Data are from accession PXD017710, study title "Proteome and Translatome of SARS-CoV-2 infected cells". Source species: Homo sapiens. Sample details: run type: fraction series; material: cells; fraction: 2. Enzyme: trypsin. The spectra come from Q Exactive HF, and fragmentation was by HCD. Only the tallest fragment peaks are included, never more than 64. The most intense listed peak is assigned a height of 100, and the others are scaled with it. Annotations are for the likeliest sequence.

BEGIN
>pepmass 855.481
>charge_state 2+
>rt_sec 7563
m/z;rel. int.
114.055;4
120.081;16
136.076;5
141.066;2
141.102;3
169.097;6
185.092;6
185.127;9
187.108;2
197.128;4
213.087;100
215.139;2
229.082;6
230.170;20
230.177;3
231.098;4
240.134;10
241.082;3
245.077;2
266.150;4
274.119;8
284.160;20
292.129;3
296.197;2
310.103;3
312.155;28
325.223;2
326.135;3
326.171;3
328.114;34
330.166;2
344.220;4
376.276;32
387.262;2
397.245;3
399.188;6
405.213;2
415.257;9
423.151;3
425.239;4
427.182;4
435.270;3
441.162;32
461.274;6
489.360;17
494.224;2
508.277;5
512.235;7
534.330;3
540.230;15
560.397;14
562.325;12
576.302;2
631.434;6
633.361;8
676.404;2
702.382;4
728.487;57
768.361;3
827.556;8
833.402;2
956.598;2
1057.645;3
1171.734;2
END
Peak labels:
376.276: y1
489.360: y2
560.397: y3
631.434: y4
728.487: y5
827.556: y6
956.598: y7
1057.645: y8
114.055: b1
229.082: b2
326.135: b3
441.162: b4
540.230: b5
423.151: b4-H2O
512.235: a5
240.134: internal-PAA
312.155: internal-PDV
326.171: internal-EVP
328.114: internal-DPD
330.166: internal-TEV
425.239: internal-PDVL
427.182: internal-DPDV
230.170: tag ion
Suggested sequence: [Acetyl]-ADPDVLTEVPAALK[TMT6plex] 99%
PTMs: acetylation on the N-terminus and a TMT 6/10/11-plex tag on K14
Chemical formula: C74[13C]4H129N16[15N]O25
Calculated mass: 1708.9450 Da
Share of listed intensity explained: 52%
Bonds covered: 13 of 13
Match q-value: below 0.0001
Protein's organism: Homo sapiens
Precursor neutral mass: 1708.947 Da
Order not shown by the fragments: none